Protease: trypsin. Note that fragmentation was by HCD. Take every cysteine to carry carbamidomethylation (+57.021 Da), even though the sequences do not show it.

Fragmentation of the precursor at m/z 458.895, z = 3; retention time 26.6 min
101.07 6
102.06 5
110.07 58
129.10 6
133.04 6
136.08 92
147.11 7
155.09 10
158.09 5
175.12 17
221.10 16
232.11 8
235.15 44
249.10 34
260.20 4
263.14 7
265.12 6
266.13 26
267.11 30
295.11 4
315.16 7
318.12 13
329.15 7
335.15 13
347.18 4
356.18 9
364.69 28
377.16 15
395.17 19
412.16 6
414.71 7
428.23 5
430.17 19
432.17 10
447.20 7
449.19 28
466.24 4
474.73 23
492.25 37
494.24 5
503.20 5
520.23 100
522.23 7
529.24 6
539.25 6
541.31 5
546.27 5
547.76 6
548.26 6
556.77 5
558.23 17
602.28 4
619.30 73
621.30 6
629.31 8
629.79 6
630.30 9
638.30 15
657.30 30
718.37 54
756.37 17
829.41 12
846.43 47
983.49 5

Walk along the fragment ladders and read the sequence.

At charge 3+, a precursor m/z of 458.895 gives a neutral mass of 1373.663 Da.

Reading the y ions from the C-terminus, with water plus a proton (19.018) as the start:
y1 175.12: +156.10 = R
y2 335.15: +160.03 = C(+57.02)
y3 449.19: +114.04 = N
y4 520.23: +71.04 = A
y5 619.30: +99.07 = V
y6 718.37: +99.07 = V
y7 846.43: +128.06 = Q
y8 983.49: +137.06 = H
Remaining mass between the last y ion and MH+: 391.18 = residues left unassigned

The b ions, taken from the N-terminus, build up from a proton (1.007):
b2 263.14: +262.13 = tentatively V + Y, order unknown
b4 529.24: +266.10 = tentatively E + H, order unknown
b5 657.30: +128.06 = Q
b6 756.37: +99.07 = V

Given the precursor mass, the b ion at 263.14 and the y ion at 983.49 break bonds that are 129.05 apart: a gap consistent with E

Result: (262.13 Da)(129.05 Da)HQVVANCR, incomplete where a mass is shown.

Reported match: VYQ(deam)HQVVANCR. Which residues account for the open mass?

262.13 = VY (calculated 262.132)
129.05 = Q(deam) (calculated 129.043)
The whole peptide comes to 1373.651 Da, against 1373.663 measured.

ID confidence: confident, 99%
Peak annotations: [(175.12, "y1 +R"), (335.15, "y2 +C"), (449.19, "y3 +N"), (520.23, "y4 +A"), (619.30, "y5 +V"), (718.37, "y6 +V"), (846.43, "y7 +Q"), (983.49, "y8 +H"), (492.25, "y8²⁺"), (556.77, "y9²⁺ +Q(deam)"), (638.30, "y10²⁺ +Y"), (263.14, "b2 +VY"), (529.24, "b4 +Q(deam)H"), (657.30, "b5 +Q"), (329.15, "b5²⁺"), (756.37, "b6 +V"), (428.23, "b7²⁺ +V"), (158.09, "y1-NH3"), (318.12, "y2-NH3"), (432.17, "y3-NH3"), (503.20, "y4-NH3"), (602.28, "y5-NH3"), (829.41, "y7-NH3"), (629.79, "y10-NH3²⁺"), (235.15, "a2"), (629.31, "a5"), (266.13, "HQ internal"), (267.11, "Q(deam)H internal"), (395.17, "Q(deam)HQ internal"), (430.17, "YQ(deam)H internal"), (494.24, "Q(deam)HQV internal"), (558.23, "YQ(deam)HQ internal"), (101.07, "Q immonium"), (110.07, "H immonium"), (133.04, "C(cam) immonium"), (136.08, "Y immonium")]